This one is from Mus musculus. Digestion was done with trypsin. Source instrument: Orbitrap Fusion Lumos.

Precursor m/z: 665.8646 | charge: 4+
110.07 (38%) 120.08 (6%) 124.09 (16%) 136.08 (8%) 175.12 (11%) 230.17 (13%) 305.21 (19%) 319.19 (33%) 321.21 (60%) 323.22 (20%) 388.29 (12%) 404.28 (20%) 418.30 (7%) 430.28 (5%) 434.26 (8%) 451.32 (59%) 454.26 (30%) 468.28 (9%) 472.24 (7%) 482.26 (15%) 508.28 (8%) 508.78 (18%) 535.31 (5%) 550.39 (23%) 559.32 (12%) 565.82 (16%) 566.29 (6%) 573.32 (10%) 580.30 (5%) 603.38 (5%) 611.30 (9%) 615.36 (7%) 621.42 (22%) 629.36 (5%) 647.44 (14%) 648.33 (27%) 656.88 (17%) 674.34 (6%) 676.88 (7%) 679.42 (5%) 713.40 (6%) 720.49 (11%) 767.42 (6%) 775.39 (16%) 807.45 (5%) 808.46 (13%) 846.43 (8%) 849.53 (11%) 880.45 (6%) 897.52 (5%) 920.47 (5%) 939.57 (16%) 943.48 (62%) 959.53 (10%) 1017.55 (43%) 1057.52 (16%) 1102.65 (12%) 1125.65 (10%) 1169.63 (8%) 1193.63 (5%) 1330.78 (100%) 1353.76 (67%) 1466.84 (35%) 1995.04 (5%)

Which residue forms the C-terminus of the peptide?
It is arginine (R).

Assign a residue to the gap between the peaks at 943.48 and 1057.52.
Measured gap 114.04 versus residue mass 114.04: a match to asparagine (N).

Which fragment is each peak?
110.07 is imm(H); 175.12 is y1; 305.21 is whole tag; 430.28 is y4; 472.24 is y9++; 535.31 is b8+++; 559.32 is y5; 573.32 is b9+++; 674.34 is y6; 775.39 is y7; 846.43 is y8; 939.57 is b3; 943.48 is y9; 1057.52 is y10; 1125.65 is b4; 1353.76 is b6; 1466.84 is b7

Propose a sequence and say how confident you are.
1) [+304.2071]-SDK[+304.2071]WIDIHNPATN[+0.9840]EVVGR, probability 0.99

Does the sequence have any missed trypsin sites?
Count: 1. Location: after K3.

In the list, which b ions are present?
b3, b4, b6, b7, b8 and b9.